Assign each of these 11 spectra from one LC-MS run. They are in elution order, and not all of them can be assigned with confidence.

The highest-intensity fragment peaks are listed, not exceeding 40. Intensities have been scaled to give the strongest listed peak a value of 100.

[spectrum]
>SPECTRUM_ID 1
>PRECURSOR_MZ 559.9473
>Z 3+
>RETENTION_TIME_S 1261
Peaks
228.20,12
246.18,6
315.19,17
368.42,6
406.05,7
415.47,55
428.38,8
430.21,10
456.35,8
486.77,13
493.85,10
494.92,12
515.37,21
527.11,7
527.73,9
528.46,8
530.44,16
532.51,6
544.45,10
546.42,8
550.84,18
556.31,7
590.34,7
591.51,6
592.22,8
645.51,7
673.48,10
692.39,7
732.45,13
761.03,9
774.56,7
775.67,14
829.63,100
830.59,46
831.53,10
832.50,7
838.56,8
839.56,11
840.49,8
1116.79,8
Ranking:
1. ASSSASASTVPSDSKPAK (0.99)
Mods: none
Precursor neutral mass: 1676.820 Da
Peak labels: 530.44: y5; 645.51: y6; 732.45: y7; 829.63: y8; 415.47: y8 2+; 515.37: y10 2+; 1116.79: y11; 246.18: b3; 228.20: b3-H2O; 544.45: b7-H2O; 315.19: y3 or b4-H2O; 673.48: y14 2+ or b15-H2O 2+; 830.59: y8 isotope

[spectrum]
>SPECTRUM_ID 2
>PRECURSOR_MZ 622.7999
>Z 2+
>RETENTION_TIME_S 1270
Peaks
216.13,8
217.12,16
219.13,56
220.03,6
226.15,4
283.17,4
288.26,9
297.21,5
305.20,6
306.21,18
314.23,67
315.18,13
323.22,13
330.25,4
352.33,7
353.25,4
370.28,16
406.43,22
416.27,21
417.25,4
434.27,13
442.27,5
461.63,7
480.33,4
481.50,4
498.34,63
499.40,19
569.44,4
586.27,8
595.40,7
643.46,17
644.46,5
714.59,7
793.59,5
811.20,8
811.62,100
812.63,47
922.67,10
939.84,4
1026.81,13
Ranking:
1. M[Oxidation]ASQPAGGSKPPT (0.99)
Mods: oxidation on M1
Precursor neutral mass: 1243.585 Da
Peak labels: 217.12: y2; 314.23: y3; 442.27: y4; 586.27: y6; 643.46: y7; 714.59: y8; 811.62: y9; 1026.81: y11; 219.13: b2; 306.21: b3; 434.27: b4; 297.21: y3-NH3; 569.44: y6-NH3; 793.59: y9-H2O; 922.67: y10-NH3; 288.26: b3-H2O; 416.27: b4-H2O; 406.43: y9 2+ or a4; 644.46: y7 isotope; 812.63: y9 isotope

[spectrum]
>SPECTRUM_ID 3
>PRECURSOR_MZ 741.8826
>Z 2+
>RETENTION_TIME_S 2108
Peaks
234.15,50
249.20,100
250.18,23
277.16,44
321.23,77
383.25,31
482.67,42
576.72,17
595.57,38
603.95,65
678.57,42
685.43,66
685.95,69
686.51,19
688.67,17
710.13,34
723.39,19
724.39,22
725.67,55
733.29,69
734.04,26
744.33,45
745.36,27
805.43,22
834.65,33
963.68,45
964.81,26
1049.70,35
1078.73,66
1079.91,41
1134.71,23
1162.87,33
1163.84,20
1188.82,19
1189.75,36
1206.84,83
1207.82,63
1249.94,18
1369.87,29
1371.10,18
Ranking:
1. IYQDERPFISSK (0.99)
Mods: none
Precursor neutral mass: 1481.751 Da
Peak labels: 321.23: y3; 678.57: y6; 834.65: y7; 963.68: y8; 482.67: y8 2+; 1078.73: y9; 1206.84: y10; 603.95: y10 2+; 1369.87: y11; 685.43: y11 2+; 805.43: b6; 1049.70: b8; 1162.87: b9; 1249.94: b10; 1188.82: y10-H2O; 249.20: a2; 1134.71: a9; 733.29: precursor-H2O 2+; 964.81: y8 isotope; 1079.91: y9 isotope; 1163.84: b9 isotope; 1207.82: y10 isotope

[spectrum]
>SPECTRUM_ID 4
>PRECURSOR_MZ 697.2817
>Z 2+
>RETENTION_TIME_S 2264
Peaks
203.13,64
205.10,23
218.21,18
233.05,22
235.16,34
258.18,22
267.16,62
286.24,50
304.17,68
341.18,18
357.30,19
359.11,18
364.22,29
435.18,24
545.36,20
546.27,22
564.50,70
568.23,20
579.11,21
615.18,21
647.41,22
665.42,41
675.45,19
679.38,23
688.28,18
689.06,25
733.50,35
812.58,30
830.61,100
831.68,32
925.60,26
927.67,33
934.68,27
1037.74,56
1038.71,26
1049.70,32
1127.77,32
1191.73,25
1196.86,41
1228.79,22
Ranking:
1. SDTMEPHEAETF (0.99)
Mods: none
Precursor neutral mass: 1392.549 Da
Peak labels: 267.16: y2; 733.50: y6; 830.61: y7; 1191.73: y10; 203.13: b2; 304.17: b3; 435.18: b4; 564.50: b5; 927.67: b8; 1127.77: b10; 1228.79: b11; 615.18: b11 2+; 286.24: b3-H2O; 688.28: precursor-H2O 2+; 831.68: y7 isotope

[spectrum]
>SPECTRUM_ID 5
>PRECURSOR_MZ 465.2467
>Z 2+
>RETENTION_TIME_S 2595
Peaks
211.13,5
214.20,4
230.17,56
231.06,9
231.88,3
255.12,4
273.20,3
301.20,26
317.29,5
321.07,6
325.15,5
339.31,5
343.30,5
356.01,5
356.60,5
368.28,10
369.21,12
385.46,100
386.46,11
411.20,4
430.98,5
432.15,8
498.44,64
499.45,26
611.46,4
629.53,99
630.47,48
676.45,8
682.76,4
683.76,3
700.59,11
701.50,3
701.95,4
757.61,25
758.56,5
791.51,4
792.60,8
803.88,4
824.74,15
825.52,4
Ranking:
1. DGGAMIPIR (0.99)
Mods: none
From protein: S-adenosylmethionine synthase 3 (METK3, Q9SJL8)
Location: 179-187
Precursor neutral mass: 928.479 Da
Peak labels: 385.46: y3; 498.44: y4; 629.53: y5; 700.59: y6; 757.61: y7; 230.17: b3; 301.20: b4; 432.15: b5; 368.28: y3-NH3; 611.46: y5-H2O; 273.20: a4; 386.46: y3 isotope; 499.45: y4 isotope; 630.47: y5 isotope; 701.50: y6 isotope; 758.56: y7 isotope

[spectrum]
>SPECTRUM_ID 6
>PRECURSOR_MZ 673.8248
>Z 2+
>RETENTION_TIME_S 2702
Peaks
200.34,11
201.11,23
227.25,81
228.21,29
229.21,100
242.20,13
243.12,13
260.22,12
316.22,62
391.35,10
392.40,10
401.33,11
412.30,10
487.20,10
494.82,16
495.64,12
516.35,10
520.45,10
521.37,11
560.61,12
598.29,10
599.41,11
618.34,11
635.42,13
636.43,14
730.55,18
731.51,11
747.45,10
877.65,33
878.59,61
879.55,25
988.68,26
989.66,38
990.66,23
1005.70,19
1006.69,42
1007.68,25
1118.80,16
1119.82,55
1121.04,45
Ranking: unassigned
Precursor neutral mass: 1345.635 Da

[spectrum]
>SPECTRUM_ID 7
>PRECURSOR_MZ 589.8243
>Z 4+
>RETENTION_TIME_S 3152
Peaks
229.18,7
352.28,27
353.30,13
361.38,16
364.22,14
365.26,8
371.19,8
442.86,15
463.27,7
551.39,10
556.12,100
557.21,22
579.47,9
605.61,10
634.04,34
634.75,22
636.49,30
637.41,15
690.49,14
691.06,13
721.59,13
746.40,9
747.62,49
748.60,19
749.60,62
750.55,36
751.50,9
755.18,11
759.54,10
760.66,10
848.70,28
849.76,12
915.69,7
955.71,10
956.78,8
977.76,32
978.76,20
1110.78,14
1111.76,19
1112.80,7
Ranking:
1. TIHGGIGLVELGVPEHPVAQPVH (0.99)
Mods: none
Precursor neutral mass: 2355.268 Da
Peak labels: 551.39: y5; 747.62: y7; 442.86: y8 2+; 1110.78: y10; 556.12: y10 2+; 605.61: y11 2+; 634.04: y12 2+; 690.49: y13 2+; 755.18: y14 2+; 579.47: b6; 636.49: b7; 749.60: b8; 848.70: b9; 977.76: b10; 463.27: y4-NH3; 721.59: a8; 352.28: y3 or b3; 637.41: b7 isotope; 748.60: y7 isotope; 750.55: b8 isotope; 849.76: b9 isotope; 978.76: b10 isotope

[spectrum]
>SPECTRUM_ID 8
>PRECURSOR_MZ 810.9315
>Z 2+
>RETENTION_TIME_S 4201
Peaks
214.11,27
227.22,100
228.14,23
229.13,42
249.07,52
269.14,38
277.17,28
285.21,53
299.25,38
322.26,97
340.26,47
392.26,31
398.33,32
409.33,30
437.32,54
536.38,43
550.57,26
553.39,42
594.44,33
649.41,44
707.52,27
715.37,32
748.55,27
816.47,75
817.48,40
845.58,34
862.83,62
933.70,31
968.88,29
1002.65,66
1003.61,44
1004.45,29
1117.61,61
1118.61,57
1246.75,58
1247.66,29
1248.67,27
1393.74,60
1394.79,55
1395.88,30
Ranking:
1. VNPGNAPLVVGQLLDD (0.70)
Precursor neutral mass: 1619.848 Da
Peak labels: 249.07: y2; 214.11: b2; 553.39: b6; 536.38: b6-NH3

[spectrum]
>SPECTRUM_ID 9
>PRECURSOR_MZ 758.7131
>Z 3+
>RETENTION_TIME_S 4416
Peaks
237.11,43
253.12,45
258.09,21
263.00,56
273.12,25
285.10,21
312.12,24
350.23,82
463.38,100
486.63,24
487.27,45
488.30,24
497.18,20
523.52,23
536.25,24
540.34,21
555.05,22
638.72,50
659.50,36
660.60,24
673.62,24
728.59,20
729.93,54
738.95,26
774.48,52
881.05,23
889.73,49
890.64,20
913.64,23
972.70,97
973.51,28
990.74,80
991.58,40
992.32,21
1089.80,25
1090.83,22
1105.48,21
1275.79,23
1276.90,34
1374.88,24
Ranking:
1. VHILPVDDTVEGVTGNLFDAY (0.99)
Mods: none
Precursor neutral mass: 2273.117 Da
Peak labels: 253.12: y2; 237.11: b2; 350.23: b3; 463.38: b4; 659.50: b6; 774.48: b7; 889.73: b8; 990.74: b9; 1089.80: b10; 1275.79: b12; 638.72: b12 2+; 1374.88: b13; 497.18: y4-H2O; 890.64: b8 isotope; 991.58: b9 isotope

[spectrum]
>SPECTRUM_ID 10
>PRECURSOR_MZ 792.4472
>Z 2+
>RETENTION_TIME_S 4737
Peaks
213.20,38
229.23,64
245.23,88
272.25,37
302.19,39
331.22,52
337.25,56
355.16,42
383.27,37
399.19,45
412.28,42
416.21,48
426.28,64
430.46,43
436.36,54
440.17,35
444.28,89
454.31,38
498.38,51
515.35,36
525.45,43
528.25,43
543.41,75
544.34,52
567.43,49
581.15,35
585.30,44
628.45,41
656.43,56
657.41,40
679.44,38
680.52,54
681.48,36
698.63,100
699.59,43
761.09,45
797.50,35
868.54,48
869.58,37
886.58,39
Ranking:
1. GASDIVLTEPGLSVII (0.90)
Mods: none
Precursor neutral mass: 1582.880 Da
Peak labels: 245.23: y2; 698.63: y7; 331.22: b4; 444.28: b5; 543.41: b6; 656.43: b7; 886.58: b9; 426.28: b5-H2O; 868.54: b9-H2O; 699.59: y7 isotope

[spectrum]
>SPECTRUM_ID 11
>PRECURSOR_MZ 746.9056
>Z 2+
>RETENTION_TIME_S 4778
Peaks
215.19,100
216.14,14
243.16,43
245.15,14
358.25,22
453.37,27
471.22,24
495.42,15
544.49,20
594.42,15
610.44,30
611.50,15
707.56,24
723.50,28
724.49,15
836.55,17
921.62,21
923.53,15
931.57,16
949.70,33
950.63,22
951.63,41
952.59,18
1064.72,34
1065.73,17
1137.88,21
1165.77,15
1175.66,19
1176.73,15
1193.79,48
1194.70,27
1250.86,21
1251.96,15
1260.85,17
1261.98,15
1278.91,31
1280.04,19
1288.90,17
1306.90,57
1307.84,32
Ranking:
1. EILDLLDHPFLPA (0.98)
Mods: none
Precursor neutral mass: 1491.797 Da
Peak labels: 544.49: y5; 1137.88: y10; 1250.86: y11; 243.16: b2; 949.70: b8; 1193.79: b10; 1306.90: b11; 453.37: b4-H2O; 931.57: b8-H2O; 1288.90: b11-H2O; 215.19: a2; 921.62: a8; 1165.77: a10; 1278.91: a11; 950.63: b8 isotope; 1194.70: b10 isotope; 1251.96: y11 isotope; 1307.84: b11 isotope

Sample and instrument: This one is from Arabidopsis thaliana. The sample: genotype: DCS4 overexpression (Flag tag); treatment: immunoprecipitation bait DCS4 (Flag tag). Digested with trypsin. Peptides were fragmented with HCD and the spectra were recorded on Orbitrap Fusion. Fragments were measured at unit resolution, so match them within 0.5 m/z.